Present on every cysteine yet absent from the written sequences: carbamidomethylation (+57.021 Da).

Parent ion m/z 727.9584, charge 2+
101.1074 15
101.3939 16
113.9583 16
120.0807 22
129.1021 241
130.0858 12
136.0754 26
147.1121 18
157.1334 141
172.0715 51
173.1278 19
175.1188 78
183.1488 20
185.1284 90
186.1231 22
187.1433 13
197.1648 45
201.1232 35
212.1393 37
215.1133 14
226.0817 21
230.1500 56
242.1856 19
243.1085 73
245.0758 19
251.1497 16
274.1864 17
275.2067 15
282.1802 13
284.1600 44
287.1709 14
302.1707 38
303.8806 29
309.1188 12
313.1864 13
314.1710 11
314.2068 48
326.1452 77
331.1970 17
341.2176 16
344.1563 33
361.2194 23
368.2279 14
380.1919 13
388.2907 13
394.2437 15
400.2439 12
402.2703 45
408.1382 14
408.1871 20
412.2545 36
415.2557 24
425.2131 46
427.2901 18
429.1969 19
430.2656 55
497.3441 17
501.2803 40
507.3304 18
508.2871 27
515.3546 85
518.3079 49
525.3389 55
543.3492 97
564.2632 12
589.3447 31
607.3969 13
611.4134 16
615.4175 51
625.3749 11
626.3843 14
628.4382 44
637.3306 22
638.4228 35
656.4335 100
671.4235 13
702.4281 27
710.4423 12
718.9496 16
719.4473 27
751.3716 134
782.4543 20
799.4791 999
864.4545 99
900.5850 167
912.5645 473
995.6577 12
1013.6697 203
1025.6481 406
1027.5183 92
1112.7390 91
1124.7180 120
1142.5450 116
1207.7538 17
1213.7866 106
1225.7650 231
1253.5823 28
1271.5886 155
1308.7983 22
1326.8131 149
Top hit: KTTVILPLAPFVR
Posterior probability: 99%
PTMs: none; Formula: C70H119N17O16; Precursor mass error: +0.1 ppm; Backbone bonds with an ion: 11 of 12; Protein: Neural cell adhesion molecule L1-like protein (CHL1, O00533); Protein positions: 669-681; Species: Homo sapiens; Measured neutral mass: 1453.902 Da
What each peak is: 799.4791 = y7; 912.5645 = y8; 1025.6481 = y9; 1225.7650 = y11; 1326.8131 = y12; 157.1334 = internal-LA-CO; 1124.7180 = y10; 656.4335 = b6; 543.3492 = b5; 185.1284 = internal-LA; 515.3546 = a5; 175.1188 = y1; 230.1500 = b2; 525.3389 = b5-H2O; 430.2656 = b4; 518.3079 = y4; 314.2068 = internal-TVI; 402.2703 = a4; 628.4382 = a6; 284.1600 = internal-TTV-H2O; 501.2803 = y4-NH3; 302.1707 = internal-TTV; 212.1393 = b2-H2O; 412.2545 = b4-H2O; 201.1232 = internal-TV; 638.4228 = b6-H2O; 589.3447 = y5; 702.4281 = y6; 719.4473 = precursor-NH3++; 415.2557 = internal-TTVI; 1308.7983 = y12-H2O; 120.0807 = immonium F; 782.4543 = y7-NH3; 173.1278 = internal-TV-CO; 427.2901 = internal-TVIL; 1207.7538 = y11-H2O; 274.1864 = y2; 331.1970 = b3; 718.9496 = precursor-H2O++; 101.1074 = a1; 313.1864 = b3-H2O; 282.1802 = internal-PLA; 400.2439 = y7++; 314.1710 = b3-NH3

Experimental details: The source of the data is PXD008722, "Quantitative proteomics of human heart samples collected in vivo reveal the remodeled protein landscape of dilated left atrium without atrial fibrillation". Taxon: Homo sapiens. Sample details: material: right atrium biopsy; clinical group: mitral valve regurgitation; fraction: 7. Proteolysis was carried out with trypsin. MS/MS on Q Exactive, fragmentation by HCD.